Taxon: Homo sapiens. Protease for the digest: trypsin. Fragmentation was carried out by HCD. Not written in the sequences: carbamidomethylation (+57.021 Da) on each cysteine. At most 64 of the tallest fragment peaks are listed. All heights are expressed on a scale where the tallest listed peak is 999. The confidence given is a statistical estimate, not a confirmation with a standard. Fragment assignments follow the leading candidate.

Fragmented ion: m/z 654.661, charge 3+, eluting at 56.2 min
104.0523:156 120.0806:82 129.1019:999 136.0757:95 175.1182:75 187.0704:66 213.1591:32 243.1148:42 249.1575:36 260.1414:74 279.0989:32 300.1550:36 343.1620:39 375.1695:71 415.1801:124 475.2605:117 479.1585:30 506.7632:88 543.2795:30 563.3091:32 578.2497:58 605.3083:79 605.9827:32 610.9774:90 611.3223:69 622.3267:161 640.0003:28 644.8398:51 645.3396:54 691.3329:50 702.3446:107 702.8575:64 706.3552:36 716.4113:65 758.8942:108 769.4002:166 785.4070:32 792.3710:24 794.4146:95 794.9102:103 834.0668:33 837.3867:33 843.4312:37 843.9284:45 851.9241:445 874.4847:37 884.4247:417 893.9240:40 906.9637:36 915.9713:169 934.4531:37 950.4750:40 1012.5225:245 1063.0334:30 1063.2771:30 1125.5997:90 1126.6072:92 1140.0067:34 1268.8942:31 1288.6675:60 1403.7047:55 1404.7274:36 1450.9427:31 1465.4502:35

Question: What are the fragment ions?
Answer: imm M 104.0523; imm F 120.0806; imm Y 136.0757; y1 175.1182; int DA 187.0704; b2-NH3 243.1148; b2 260.1414; int DY 279.0989; int DAL 300.1550; b3 375.1695; int DALD 415.1801; y4 475.2605; y8++ 506.7632; y9++ 563.3091; y5-NH3 605.3083; y5 622.3267; y10++ 644.8398; y10++ 13C 645.3396; y11++ 702.3446; y12++ 758.8942; y6 769.4002; y13-H2O++ 785.4070; y13++ 794.4146; y13++ 13C 794.9102; b7 837.3867; y14++ 851.9241; y7 884.4247; y15-H2O++ 906.9637; y15++ 915.9713; b8 950.4750; y8 1012.5225; y9 1125.5997; y9 13C 1126.6072; y10 1288.6675; y11 1403.7047

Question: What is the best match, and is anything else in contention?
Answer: MKDALDYLKDFFSNVR
Match confidence: 0.99

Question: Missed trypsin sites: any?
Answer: It contains 2, located after K2 and K9.